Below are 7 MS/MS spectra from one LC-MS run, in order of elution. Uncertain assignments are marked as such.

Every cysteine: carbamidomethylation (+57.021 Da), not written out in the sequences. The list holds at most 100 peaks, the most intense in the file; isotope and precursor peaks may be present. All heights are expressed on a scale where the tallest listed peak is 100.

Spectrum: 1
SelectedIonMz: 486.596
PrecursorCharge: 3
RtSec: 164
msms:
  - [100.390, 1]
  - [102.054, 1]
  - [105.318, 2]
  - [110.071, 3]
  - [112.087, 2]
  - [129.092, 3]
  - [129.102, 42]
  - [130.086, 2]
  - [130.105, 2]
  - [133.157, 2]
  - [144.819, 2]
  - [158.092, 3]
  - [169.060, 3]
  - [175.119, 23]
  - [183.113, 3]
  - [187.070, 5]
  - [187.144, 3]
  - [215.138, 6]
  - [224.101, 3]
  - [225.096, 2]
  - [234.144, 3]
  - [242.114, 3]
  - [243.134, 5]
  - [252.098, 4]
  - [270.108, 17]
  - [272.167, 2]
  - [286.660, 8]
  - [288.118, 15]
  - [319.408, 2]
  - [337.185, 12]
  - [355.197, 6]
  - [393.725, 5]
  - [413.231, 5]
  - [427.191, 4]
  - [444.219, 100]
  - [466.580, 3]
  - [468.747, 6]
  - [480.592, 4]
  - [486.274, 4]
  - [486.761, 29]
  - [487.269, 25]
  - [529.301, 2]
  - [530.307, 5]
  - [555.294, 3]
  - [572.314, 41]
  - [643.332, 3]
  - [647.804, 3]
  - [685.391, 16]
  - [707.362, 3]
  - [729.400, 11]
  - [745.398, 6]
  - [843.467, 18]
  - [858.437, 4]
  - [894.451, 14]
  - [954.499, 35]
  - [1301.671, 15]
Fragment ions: no ion series assigned
Proposed sequence: unknown

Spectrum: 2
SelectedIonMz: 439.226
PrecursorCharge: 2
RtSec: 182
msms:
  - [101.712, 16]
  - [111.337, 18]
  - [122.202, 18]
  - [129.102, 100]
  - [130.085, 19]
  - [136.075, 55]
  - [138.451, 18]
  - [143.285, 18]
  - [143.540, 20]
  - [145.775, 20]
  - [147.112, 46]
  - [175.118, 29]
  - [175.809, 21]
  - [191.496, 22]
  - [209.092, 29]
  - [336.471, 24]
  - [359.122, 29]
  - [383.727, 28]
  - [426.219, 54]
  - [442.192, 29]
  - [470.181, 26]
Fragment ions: no ion series assigned
Proposed sequence: not identified

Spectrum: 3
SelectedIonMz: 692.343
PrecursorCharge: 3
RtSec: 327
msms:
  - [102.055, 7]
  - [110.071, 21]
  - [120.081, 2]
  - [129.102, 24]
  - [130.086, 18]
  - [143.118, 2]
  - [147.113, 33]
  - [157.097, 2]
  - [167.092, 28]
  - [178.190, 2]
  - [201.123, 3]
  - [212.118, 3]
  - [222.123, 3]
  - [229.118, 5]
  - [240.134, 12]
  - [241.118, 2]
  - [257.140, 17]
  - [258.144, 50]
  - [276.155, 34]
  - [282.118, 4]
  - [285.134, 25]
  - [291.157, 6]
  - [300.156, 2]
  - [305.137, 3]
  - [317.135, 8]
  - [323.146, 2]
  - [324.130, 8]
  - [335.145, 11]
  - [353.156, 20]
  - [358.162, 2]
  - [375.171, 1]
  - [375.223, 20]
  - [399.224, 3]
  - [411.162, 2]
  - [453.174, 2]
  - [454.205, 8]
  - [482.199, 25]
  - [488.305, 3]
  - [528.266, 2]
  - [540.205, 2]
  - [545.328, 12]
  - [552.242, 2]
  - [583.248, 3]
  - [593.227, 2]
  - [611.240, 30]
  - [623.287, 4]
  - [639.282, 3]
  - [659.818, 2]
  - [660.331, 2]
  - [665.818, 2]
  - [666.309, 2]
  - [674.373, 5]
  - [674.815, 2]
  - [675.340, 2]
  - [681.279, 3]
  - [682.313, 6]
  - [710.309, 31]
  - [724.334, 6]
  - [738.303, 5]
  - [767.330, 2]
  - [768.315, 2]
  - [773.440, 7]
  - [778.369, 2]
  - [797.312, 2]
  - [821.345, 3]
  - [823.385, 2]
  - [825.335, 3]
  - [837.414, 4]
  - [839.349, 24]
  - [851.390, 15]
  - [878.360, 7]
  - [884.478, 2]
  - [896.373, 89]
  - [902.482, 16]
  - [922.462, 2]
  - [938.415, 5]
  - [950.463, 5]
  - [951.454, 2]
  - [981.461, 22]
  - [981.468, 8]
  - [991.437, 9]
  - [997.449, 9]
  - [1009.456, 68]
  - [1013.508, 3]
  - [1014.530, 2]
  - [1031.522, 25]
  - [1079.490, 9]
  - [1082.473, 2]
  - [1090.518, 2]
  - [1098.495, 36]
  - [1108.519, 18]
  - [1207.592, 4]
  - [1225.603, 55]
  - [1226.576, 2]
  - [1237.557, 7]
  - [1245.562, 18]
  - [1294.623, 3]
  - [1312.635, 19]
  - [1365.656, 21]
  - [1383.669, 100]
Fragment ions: no ion series assigned
Proposed sequence: unknown

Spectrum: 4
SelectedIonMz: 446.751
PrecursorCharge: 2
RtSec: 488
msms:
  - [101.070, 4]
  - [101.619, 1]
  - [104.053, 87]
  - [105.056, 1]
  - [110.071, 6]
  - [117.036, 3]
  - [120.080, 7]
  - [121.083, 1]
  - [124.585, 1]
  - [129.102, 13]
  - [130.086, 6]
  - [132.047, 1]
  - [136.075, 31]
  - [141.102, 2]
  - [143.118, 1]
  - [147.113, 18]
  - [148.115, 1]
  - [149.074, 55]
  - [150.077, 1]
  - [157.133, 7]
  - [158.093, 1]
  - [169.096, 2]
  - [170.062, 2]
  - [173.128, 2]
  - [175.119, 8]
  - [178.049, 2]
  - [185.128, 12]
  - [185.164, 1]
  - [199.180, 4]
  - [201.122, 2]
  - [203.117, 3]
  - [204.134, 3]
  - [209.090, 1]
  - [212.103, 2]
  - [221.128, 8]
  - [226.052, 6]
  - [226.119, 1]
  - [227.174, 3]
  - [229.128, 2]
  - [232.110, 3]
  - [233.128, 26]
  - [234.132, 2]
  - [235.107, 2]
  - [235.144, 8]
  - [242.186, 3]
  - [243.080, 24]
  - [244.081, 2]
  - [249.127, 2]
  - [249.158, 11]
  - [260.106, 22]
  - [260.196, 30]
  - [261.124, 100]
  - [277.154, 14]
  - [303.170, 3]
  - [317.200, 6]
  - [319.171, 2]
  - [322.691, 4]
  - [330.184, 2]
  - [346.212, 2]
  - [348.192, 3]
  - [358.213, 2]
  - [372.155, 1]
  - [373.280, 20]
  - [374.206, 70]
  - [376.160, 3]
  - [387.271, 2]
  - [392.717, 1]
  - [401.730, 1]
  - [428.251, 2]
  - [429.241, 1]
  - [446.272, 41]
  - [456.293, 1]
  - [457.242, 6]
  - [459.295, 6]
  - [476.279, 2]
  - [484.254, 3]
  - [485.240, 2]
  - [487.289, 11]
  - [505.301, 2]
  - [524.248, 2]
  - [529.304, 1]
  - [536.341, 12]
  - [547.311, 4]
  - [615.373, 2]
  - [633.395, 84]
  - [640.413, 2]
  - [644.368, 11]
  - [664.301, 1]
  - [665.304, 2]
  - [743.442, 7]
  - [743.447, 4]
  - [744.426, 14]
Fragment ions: no ion series assigned
Proposed sequence: no peptide assigned

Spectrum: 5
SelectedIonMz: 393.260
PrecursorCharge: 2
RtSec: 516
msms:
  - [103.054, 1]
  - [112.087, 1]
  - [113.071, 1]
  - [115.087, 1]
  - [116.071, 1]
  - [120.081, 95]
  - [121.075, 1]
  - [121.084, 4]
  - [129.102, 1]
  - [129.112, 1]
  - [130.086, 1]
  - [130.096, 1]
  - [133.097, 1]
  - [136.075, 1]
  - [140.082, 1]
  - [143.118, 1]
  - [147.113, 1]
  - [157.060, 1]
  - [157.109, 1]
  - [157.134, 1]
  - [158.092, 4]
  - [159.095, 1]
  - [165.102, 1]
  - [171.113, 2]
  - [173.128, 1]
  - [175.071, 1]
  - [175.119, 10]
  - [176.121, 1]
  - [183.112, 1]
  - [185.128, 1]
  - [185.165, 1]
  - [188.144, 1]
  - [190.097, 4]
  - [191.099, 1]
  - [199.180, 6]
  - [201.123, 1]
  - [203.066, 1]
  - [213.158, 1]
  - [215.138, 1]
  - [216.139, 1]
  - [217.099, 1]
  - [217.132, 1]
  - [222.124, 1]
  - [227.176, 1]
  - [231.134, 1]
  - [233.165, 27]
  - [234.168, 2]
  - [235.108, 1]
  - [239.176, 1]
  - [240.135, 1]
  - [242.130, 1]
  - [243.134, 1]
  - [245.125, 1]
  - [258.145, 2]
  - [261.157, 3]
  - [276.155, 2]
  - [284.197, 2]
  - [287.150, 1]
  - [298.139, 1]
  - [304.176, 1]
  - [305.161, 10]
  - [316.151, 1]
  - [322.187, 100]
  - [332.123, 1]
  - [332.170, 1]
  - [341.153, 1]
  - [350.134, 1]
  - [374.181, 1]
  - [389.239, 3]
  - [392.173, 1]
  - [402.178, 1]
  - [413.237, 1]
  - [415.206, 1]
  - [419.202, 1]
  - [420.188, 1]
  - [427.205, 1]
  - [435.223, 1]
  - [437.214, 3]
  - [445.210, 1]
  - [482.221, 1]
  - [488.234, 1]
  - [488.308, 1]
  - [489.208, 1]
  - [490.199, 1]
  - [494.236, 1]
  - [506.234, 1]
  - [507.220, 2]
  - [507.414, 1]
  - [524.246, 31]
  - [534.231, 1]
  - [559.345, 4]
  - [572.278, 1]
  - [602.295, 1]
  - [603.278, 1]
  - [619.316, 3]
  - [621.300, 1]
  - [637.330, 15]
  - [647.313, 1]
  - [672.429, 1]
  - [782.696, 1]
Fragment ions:
y1	147.113
y2	276.155
y3	389.239
y4	488.308
y5	559.345
y6	672.429
b2	227.176
y1-H2O	129.102
y1-NH3	130.086
y2-H2O	258.145
a2	199.180
Proposed sequence: LIAVLEK 0.75; or LLAVLEK 0.10
Mass alone cannot separate the I and L versions.

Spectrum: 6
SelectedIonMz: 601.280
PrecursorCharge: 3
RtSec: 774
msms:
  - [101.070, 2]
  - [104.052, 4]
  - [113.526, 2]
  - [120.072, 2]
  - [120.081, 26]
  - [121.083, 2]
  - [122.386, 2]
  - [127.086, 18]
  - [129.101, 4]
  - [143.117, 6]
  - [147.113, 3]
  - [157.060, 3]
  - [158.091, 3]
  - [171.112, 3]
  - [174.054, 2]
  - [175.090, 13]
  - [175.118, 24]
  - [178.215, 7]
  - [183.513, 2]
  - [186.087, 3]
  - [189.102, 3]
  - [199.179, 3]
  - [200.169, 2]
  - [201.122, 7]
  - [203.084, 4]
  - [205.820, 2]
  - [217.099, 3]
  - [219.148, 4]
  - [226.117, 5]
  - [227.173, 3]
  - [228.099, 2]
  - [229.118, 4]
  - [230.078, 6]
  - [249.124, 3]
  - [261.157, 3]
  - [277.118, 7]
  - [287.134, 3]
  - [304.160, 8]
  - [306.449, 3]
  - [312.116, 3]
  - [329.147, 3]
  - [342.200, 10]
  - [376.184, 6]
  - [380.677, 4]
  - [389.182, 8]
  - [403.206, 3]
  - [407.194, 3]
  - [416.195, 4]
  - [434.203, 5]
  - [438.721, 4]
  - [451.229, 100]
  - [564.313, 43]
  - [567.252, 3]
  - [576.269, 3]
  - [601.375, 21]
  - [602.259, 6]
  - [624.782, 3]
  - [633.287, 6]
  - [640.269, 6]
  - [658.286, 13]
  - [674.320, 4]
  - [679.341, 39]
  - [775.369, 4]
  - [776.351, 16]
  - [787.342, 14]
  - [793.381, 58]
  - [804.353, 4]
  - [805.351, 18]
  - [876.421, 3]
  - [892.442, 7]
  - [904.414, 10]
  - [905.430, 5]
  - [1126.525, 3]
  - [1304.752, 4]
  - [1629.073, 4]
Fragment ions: no ion series assigned
Proposed sequence: none found

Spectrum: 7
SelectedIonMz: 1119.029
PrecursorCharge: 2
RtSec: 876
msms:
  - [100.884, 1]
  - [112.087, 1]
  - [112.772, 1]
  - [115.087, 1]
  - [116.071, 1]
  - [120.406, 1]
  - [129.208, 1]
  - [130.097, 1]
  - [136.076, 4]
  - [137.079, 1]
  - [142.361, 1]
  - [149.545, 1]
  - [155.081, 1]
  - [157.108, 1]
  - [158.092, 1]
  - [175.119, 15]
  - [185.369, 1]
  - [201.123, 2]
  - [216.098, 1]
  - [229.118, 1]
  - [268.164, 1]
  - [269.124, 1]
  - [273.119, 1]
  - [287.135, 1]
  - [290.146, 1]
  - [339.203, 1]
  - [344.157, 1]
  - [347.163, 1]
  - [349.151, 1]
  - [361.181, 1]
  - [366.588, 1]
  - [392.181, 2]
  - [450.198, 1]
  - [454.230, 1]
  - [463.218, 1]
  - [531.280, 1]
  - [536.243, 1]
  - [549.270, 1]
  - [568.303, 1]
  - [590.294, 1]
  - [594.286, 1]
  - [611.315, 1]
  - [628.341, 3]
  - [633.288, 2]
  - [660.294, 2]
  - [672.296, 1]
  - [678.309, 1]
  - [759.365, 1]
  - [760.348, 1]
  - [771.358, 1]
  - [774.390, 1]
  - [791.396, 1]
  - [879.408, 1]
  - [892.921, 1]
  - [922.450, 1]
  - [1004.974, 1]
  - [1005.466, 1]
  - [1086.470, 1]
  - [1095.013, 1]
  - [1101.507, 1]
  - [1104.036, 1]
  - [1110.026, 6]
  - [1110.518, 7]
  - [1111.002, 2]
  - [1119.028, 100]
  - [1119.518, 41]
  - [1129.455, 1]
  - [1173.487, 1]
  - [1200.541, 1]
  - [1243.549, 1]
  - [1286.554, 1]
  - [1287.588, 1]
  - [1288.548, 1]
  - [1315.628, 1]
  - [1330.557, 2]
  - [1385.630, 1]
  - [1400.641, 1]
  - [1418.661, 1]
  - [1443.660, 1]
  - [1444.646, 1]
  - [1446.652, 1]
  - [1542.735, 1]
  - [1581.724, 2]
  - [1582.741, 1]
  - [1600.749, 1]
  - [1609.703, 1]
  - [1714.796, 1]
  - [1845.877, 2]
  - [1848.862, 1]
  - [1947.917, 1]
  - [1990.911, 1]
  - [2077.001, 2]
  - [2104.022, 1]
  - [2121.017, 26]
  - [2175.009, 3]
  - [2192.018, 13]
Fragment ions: no ion series assigned
Proposed sequence: no confident match

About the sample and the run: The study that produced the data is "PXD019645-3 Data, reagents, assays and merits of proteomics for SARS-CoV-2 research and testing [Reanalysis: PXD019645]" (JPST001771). The study provides deep proteomes of cell line models used in SARS-CoV-2 research (Calu-3, Caco-2, ACE2-transfected A549, Vero E6) and follows proteome changes upon SARS-CoV-2 infection of Vero E6 cells. It also builds spectral libraries for DIA and PRM assays of viral proteins. The sample: material: cells. Proteins were digested with trypsin. Spectra from Orbitrap Fusion Lumos.